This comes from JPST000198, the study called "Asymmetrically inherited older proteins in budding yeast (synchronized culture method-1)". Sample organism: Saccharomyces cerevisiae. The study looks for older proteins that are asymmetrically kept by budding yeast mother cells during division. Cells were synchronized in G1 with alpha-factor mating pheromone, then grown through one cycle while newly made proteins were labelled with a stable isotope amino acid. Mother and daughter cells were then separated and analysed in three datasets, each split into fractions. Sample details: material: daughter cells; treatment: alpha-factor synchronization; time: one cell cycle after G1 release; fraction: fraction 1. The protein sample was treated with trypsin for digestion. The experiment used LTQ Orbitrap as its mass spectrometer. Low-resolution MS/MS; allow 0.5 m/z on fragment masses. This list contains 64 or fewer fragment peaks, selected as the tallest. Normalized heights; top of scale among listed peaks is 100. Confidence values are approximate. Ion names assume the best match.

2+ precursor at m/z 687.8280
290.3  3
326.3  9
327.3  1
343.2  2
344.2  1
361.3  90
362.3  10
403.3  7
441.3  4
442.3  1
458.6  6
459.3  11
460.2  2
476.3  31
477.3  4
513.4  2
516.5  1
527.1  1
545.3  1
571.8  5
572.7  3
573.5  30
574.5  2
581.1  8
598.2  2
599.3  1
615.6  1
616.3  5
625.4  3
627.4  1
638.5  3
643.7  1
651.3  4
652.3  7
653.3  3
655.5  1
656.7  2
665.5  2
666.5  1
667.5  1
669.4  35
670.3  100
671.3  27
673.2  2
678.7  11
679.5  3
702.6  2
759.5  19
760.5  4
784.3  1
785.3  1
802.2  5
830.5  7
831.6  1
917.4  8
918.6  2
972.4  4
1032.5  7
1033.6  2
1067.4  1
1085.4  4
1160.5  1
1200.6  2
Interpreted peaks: 573.5 (y5) | 759.5 (y7) | 678.7 (parent-H2O^2) | 459.3 (y9^2) | 326.3 (b3-NH3) | 917.4 (y9) | 403.3 (y3) | 830.5 (y8) | 1032.5 (y10) | 802.2 (b8) | 616.3 (b6) | 441.3 (b4-NH3) | 1085.4 (b11) | 972.4 (b10) | 760.5 (y7 iso1) | 290.3 (y2) | 638.5 (y12^2) | 918.6 (y9 iso1) | 598.2 (b6-H2O) | 702.6 (y6) | 574.5 (y5 iso1) | 1033.6 (y10 iso1) | 831.6 (y8 iso1) | 442.3 (b4-NH3 iso1)
Shortlist:
1) VDQDSAGEGLIDR [confident]
Precursor mass error: -0.6 ppm
Explained intensity: 29%
Bond coverage: 9 of 12
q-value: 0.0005
From protein: Serine/threonine-protein kinase YPK2/YKR2 (YPK2, P18961)
Protein positions: 172-184